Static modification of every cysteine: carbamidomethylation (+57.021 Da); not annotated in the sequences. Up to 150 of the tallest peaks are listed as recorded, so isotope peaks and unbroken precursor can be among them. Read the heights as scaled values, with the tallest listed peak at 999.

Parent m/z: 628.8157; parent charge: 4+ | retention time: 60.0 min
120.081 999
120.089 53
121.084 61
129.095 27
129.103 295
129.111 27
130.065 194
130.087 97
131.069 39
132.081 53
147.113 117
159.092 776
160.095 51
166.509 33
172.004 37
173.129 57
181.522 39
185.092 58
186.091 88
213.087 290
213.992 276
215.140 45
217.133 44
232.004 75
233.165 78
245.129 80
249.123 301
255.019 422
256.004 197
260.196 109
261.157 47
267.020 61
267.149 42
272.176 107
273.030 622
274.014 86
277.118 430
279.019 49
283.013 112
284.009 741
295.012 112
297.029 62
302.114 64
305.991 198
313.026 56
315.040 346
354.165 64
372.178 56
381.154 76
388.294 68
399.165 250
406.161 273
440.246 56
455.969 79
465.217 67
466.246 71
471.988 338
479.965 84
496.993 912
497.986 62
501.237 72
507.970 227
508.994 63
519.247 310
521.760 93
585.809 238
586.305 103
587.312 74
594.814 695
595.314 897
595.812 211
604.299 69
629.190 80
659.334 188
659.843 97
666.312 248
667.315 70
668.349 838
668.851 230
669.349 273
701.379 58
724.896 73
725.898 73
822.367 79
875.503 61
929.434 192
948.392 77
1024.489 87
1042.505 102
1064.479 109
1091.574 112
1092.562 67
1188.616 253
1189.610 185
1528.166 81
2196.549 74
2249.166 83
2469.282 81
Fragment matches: 147.113 is y1; 260.196 is y2; 388.294 is y3; 875.503 is y7; 1091.574 is y9; 1188.616 is y10; 594.814 is y10++; 668.349 is y11++; 724.896 is y12++; 277.118 is b2; 406.161 is b3; 519.247 is b4; 666.312 is b5; 1064.479 is b8; 129.103 is y1-H2O; 130.087 is y1-NH3; 585.809 is y10-H2O++; 659.334 is y11-H2O++; 501.237 is b4-H2O; 249.123 is a2; 354.165 is internal EEL-H2O; 372.178 is internal EEL; 399.165 is internal PDW; 120.081 is immonium F; 159.092 is immonium W; 121.084 is immonium F 13C; 160.095 is immonium W 13C; 586.305 is y10-H2O++ 13C; 595.314 is y10++ 13C; 595.812 is y10++ 13C2; 667.315 is b5 13C; 668.851 is y11++ 13C; 669.349 is y11++ 13C2; 1189.610 is y10 13C
Likeliest peptide: FEELFPDWIFPSESERDKIK
Confidence in the match: high
Modifications: none; Molecular formula: C118H170N26O35; Calculated mass: 2511.2322 Da; Error: +0.6 ppm; Matched intensity: 52%; Backbone bonds with an ion: 12 of 19; Source protein: Mitogen-activated protein kinase 9 (MAPK9, P45984); Location: 271-290; Protein's organism: Homo sapiens; Measured neutral mass: 2511.234 Da; Residues whose order the peaks leave open: F1-E2, P6-W8, S12-E13, S14-D17

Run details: Species of origin: Homo sapiens. Proteins were proteolysed with trypsin. The fragmentation method was HCD.